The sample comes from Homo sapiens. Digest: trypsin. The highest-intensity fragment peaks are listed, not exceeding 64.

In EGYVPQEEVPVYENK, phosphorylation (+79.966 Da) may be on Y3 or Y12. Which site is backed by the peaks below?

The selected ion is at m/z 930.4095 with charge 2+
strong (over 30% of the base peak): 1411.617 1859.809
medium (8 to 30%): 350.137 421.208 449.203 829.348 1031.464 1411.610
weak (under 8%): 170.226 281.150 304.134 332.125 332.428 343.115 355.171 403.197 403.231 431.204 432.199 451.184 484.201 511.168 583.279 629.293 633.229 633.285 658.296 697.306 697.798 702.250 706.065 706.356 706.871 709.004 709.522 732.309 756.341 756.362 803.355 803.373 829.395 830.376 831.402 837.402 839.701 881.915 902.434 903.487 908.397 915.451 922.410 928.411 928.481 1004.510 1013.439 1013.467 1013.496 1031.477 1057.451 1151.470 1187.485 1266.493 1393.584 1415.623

The modification is assigned to Y12: EGYVPQEEVPVY(ph)ENK. Placement on Y12 fits b4 at 449.203, y6 at 829.348 and y11 at 1411.617; placement on Y3 does not.

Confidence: very strong, 99%
Interpreted peaks:
m/z 633.229: y4
m/z 732.309: y5
m/z 829.348: y6
m/z 928.411: y7
m/z 1057.451: y8
m/z 1411.617: y11
m/z 350.137: b3
m/z 449.203: b4
m/z 803.355: b7
m/z 1031.464: b9
m/z 1393.584: y11-H2O
m/z 697.306: y11-H2O(2+)
m/z 697.798: y11-NH3(2+)
m/z 332.125: b3-H2O
m/z 1013.467: b9-H2O
m/z 421.208: a4
m/z 1859.809: parent
m/z 484.201: int PQEE